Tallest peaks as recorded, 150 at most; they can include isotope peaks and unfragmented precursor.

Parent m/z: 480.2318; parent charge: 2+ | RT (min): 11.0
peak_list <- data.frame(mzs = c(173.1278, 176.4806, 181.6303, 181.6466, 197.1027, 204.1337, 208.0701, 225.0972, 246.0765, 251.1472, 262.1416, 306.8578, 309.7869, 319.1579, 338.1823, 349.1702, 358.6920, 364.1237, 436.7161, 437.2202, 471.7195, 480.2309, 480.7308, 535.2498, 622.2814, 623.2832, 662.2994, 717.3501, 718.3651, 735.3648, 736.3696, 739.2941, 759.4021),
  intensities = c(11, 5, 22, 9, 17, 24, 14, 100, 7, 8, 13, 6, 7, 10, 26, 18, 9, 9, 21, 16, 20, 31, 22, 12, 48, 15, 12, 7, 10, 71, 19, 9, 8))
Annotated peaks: 262.1416 -> y2 +DK, 349.1702 -> y3 +S, 535.2498 -> y4 +W, 622.2814 -> y5 +S, 735.3648 -> y6 +I, 436.7161 -> y7(2+) +H, 225.0972 -> b2 +SH, 338.1823 -> b3 +I, 717.3501 -> y6-H2O, 197.1027 -> a2, 471.7195 -> p-NH3(2+), 480.2309 -> p(2+), 251.1472 -> int. HI, 437.2202 -> y7(2+) isotope, 480.7308 -> p(2+) isotope, 623.2832 -> y5 isotope, 736.3696 -> y6 isotope
Assignment: SHISWSDK [99%]
Modified residues: none; Chemical formula: C42H62N12O14; Precursor error: -1.9 ppm; Intensity explained: 73%; Bond coverage: 6 of 7; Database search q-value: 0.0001; Protein: Protein DOP1 (DOP1, Q03921); Neutral mass: 958.449 Da; Stretches of unproven order: D7-K8

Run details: The sample analysed here came from Saccharomyces cerevisiae. The sample: strain: BY4741; material: isolated vacuoles; genotype: vps35 deletion; time: stationary phase. Digestion protease: trypsin. Fragmentation: HCD; instrument: Orbitrap Eclipse.